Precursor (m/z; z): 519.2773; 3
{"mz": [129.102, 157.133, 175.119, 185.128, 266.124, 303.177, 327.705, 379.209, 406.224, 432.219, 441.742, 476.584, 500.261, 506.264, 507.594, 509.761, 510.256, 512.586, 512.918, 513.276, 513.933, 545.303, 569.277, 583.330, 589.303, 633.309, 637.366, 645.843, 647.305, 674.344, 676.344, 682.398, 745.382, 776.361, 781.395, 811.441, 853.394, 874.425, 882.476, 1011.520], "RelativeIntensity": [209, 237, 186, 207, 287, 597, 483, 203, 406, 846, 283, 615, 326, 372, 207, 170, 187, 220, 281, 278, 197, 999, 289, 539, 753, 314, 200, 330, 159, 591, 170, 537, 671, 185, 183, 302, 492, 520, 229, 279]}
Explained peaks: 545.303 = y5, 432.219 = y4, 745.382 = y7, 303.177 = y3, 674.344 = y6, 583.330 = b5, 682.398 = b6, 874.425 = y8, 406.224 = b7++, 506.264 = b9++, 811.441 = b7, 441.742 = b8++, 1011.520 = b9, 513.276 = precursor-H2O+++, 882.476 = b8, 175.119 = y1
Interpretation: QRLQGVEAELEGAR 0.99
Elemental formula: C64H110N22O23 | Theoretical neutral mass: 1554.8114 Da | Error: -0.9 ppm | Explained intensity: 53% | Backbone bonds with an ion: 8 of 13 | Residues whose order the peaks leave open: Q1-G5, G12-A13
Probable second peptide in the scan: GAHLPAEVWEKYR [z=3] - 266.124 = b3, 379.209 = b4, 676.344 = b7, 781.395 = y5

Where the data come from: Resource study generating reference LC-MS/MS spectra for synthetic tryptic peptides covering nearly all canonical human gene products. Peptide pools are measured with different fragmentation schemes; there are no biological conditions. Experimental condition: run type: standard. Peptides were fragmented with HCD. These are synthetic peptides, not a digest.